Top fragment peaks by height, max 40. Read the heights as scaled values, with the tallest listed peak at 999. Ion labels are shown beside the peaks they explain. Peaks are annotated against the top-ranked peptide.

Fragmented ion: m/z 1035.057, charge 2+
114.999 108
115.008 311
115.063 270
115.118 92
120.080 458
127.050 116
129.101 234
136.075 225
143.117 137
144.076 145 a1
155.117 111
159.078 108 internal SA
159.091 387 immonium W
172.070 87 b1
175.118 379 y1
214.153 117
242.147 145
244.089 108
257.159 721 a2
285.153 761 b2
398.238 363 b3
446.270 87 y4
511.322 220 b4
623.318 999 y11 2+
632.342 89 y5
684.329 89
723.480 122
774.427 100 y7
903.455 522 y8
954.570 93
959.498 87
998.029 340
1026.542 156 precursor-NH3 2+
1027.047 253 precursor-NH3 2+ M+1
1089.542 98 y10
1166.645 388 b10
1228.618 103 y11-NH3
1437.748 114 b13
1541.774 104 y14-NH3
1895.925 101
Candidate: (cam)-NLLLVVDRADEAAWLSAR
Reliability: 90%
Other candidates: -
Modifications: carbamidomethylation on the N-terminus
Protein: Large ribosomal subunit protein uL4 (rplD, Q9L0D9)
Taxon: Streptomyces coelicolor
Order taken from the database: V5-D7, A9-D10, L15-A17

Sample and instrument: Sample: Streptomyces coelicolor A3(2). The study tests whether the antibiotic-responsive transcription factor WblC (WhiB7) changes the protein composition of ribosomes during tetracycline stress in Streptomyces coelicolor. 70S ribosome fractions from untreated wild type, tetracycline-treated wild type and tetracycline-treated ΔwblC cells were compared by label-free quantitative proteomics. For digestion, trypsin was used. Fragmentation was carried out by HCD, with Q Exactive as the instrument.